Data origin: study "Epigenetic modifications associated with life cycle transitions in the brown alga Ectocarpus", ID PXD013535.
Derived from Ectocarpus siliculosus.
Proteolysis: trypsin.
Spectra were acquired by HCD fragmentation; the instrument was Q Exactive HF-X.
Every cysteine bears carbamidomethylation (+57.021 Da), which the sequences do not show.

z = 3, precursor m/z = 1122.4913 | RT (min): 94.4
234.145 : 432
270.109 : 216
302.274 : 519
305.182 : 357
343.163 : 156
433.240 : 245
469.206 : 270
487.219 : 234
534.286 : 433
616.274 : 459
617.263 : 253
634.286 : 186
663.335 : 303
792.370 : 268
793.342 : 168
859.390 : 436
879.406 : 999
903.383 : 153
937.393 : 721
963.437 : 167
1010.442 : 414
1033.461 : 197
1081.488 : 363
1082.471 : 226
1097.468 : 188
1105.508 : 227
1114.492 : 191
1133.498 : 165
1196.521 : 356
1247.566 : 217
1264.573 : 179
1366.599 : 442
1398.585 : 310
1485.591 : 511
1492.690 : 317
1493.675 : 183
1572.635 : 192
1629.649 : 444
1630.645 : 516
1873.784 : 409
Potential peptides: {"NVEGSFPGDFTLGGNPFGSSW(ox)DAMSEETQASK": "75%", "NVEGSFPGDFTLGGNPFGSSWDAM(ox)SEETQASK": "25%"}
Observed mass: 3364.452 Da
Fragment assignments under the best match: y2 at 234.145; internal PGD at 270.109; y3 at 305.182; b3 at 343.163; y4 at 433.240; b5-18 at 469.206; b5 at 487.219; y5 at 534.286; b6-18 at 616.274; b6-17 at 617.263; b6 at 634.286; y6 at 663.335; y7 at 792.370; y8 at 879.406; b9 at 903.383; y17^2 at 937.393; y9 at 1010.442; y10 at 1081.488; b11-18 at 1133.498; y11 at 1196.521; b12-17 at 1247.566; b12 at 1264.573; y26^2 at 1366.599; y12 at 1398.585; y13 at 1485.591; b15 at 1492.690; y14 at 1572.635; y15 at 1629.649; y15 13C at 1630.645; y17 at 1873.784